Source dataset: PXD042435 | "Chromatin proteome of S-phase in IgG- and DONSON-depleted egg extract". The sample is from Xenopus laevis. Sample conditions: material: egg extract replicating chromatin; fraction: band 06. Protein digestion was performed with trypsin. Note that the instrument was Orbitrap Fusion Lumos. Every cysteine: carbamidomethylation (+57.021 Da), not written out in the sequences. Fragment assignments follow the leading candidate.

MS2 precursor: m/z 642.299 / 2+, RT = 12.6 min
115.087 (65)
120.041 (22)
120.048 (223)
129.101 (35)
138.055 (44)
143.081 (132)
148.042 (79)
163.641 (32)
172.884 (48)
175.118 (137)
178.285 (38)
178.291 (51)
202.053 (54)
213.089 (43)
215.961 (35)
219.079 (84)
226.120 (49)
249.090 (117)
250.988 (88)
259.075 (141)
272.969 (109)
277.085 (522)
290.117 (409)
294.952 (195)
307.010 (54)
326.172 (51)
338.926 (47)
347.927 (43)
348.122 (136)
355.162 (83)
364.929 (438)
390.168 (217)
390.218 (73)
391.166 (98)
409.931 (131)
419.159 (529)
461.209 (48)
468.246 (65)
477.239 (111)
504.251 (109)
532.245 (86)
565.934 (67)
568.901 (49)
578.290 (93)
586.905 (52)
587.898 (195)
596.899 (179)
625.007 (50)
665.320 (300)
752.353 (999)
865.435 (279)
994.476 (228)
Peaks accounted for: 752.353: y7 | 419.159: b4 | 277.085: M[Oxidation]E internal | 290.117: b3 | 665.320: y6 | 865.435: y8 | 994.476: y9 | 390.168: M[Oxidation]EI internal | 259.075: M[Oxidation]E-H2O internal | 175.118: y1 | 348.122: AM[Oxidation]E internal | 143.081: b2 | 249.090: M[Oxidation]E-CO internal | 477.239: y4 | 504.251: a5 | 391.166: a4 | 578.290: y5 | 532.245: b5 | 219.079: AM[Oxidation] internal | 355.162: b4-CH4SO | 468.246: b5-CH4SO | 115.087: a2 | 226.120: b3-CH4SO | 461.209: AM[Oxidation]EI internal
Best match: AAM[Oxidation]EISSTSSQR
Estimated confidence: 0.99
Modified residues: oxidation on M3; Elemental formula: C49H86N16O22S; Calculated monoisotopic mass: 1282.5823 Da; Share of listed intensity explained: 67%; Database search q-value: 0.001; Stretches of unproven order: S9-Q11